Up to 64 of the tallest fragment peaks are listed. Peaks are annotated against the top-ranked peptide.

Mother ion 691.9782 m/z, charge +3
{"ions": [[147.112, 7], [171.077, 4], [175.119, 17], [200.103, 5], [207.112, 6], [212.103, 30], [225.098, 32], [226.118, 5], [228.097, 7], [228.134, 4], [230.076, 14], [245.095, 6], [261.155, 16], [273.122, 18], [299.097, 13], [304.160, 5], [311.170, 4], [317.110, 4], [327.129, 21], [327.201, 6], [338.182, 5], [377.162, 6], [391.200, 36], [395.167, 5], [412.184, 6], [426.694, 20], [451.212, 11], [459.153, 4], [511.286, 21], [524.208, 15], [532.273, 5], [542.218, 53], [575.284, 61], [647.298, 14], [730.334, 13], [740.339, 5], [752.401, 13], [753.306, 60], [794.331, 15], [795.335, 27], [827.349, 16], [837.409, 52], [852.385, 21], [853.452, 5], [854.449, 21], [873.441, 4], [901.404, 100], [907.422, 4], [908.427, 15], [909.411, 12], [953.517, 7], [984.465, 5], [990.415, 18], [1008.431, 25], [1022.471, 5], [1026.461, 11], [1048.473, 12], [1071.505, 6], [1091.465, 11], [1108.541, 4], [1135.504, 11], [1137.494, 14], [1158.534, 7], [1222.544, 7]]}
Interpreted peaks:
  147.112 y1 +K
  391.200 y3 +PM[+15.9949]
  575.284 y5 +PS
  901.404 y8 +PND
  451.212 y8^2
  1048.473 y9 +F
  1135.504 y10 +S
  1222.544 y11 +S
  225.098 b2 +SH
  542.218 b5 +STE
  753.306 b7 +PN
  377.162 b7^2
  852.385 b8 +V
  426.694 b8^2
  1026.461 b10 +SS
  327.201 y3-64
  511.286 y5-64
  837.409 y8-64
  1071.505 y10-64
  1158.534 y11-64
  395.167 b4-18
  524.208 b5-18
  1008.431 b10-18
  212.103 int(PN)
  230.076 int(ND)
  245.095 int(PM[+15.9949])
  311.170 int(PNV)
  327.129 int(PND)
Peptide call: SHSTEPNVSSFPNDPSPM[+15.9949]K (confidence 99%)
Modified residues: oxidation on M18; Calculated monoisotopic mass: 2072.9109 Da; Matched intensity: 65%; Backbone bonds with an ion: 10 of 18; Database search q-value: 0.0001; From protein: LIM and calponin homology domains-containing protein 1 (Limch1, Q3UH68); Measured neutral mass: 2072.913 Da

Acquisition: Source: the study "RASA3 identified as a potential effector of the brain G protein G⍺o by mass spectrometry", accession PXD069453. Derived from Mus musculus. Sample details: material: whole brain lysate immunoprecipitate; treatment: control IgG IP; extract: gel plug in-gel tryptic digest. Proteolysis: trypsin. Mass spectrometer: Q Exactive Plus. Fragmentation method: HCD.